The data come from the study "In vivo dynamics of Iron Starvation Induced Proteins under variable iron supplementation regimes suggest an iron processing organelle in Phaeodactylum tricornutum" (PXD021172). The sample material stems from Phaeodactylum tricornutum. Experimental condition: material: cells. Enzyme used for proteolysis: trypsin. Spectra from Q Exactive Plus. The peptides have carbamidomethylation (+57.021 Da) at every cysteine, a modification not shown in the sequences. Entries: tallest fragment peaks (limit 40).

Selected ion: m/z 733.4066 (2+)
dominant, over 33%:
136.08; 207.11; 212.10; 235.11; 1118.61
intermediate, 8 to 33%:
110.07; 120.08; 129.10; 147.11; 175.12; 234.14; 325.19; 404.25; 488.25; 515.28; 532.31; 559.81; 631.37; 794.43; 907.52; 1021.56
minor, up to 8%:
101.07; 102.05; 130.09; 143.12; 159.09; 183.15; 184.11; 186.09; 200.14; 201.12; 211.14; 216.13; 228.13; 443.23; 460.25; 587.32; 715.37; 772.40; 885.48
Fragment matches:
y1 +K	147.11
y2 +S	234.14
y4 +GI	404.25
y5 +Q	532.31
y6 +V	631.37
y7 +Y	794.43
y8 +L	907.52
y9 +N	1021.56
y10 +P	1118.61
y10++	559.81
b2 +YA	235.11
y1-H2O	129.10
y1-NH3	130.09
y2-H2O	216.13
y5-NH3	515.28
a2	207.11
internal LP-CO	183.15
internal PN-CO	184.11
internal QG	186.09
internal NL-CO	200.14
internal IS	201.12
internal LP	211.14
internal PN	212.10
internal NL	228.13
internal LPN	325.19
internal PNLY	488.25
internal PNLYV	587.32
internal PNLYVQ	715.37
Q immonium	101.07
Y immonium	136.08
Sequences that fit: {"YALPNLYVQGISK": "99%"}
Modified residues: none | Elemental formula: C69H108N16O19 | Theoretical neutral mass: 1464.7977 Da | Error: +0.7 ppm | Matched intensity: 88% | Bond coverage: 10 of 12 | From protein: Glutathione transferase (PTTT1_LOCUS31207, A0A8J9SZB9) | Location: 75-87 | Protein's organism: Phaeodactylum tricornutum | Observed mass: 1464.799 Da | Residues whose order the peaks leave open: Y1-A2, G10-I11